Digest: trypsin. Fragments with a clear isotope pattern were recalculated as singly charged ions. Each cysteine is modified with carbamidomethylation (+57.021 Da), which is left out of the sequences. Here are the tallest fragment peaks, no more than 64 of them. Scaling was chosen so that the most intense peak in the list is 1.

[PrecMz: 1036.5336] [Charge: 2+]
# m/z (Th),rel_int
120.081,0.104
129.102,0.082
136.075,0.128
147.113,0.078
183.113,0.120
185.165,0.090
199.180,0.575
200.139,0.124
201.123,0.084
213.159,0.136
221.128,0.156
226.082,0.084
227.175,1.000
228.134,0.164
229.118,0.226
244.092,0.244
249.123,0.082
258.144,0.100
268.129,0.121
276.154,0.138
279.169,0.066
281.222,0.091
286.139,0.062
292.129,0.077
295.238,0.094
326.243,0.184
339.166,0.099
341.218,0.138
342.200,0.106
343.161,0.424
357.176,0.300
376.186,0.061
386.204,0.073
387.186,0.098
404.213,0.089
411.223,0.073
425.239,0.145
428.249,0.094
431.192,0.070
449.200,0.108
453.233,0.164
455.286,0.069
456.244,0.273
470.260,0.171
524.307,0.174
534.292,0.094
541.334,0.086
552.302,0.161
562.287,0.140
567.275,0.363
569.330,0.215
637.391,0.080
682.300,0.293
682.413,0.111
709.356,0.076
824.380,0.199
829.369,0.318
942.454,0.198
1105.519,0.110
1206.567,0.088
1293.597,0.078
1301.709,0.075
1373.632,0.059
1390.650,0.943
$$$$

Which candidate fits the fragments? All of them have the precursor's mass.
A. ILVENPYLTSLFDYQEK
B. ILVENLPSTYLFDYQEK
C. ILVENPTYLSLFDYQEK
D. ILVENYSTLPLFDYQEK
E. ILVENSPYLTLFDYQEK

The answer is B, ILVENLPSTYLFDYQEK.

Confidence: 0.99
Annotation: 147.113 (y1), 276.154 (y2), 404.213 (y3), 567.275 (y4), 682.300 (y5), 829.369 (y6), 942.454 (y7), 1105.519 (y8), 1206.567 (y9), 1293.597 (y10), 1390.650 (y11), 227.175 (b2), 326.243 (b3), 455.286 (b4), 569.330 (b5), 682.413 (b6), 129.102 (y1-H2O), 258.144 (y2-H2O), 386.204 (y3-H2O), 387.186 (y3-NH3), 1373.632 (y11-NH3), 552.302 (b5-NH3), 199.180 (a2), 541.334 (a5), 185.165 (int. LV-CO), 200.139 (int. NL-CO), 201.123 (int. VE-CO), 213.159 (int. LV), 226.082 (int. EN-H2O), 228.134 (int. NL), 229.118 (int. VE), 244.092 (int. EN), 268.129 (int. PST-H2O), 286.139 (int. PST), 292.129 (int. YQ), 339.166 (int. ENL-H2O), 342.200 (int. LVE), 343.161 (int. VEN), 357.176 (int. ENL), 376.186 (int. LFD), 449.200 (int. PSTY), 456.244 (int. LVEN), 562.287 (int. PSTYL), 709.356 (int. PSTYLF), 120.081 (imm F), 136.075 (imm Y)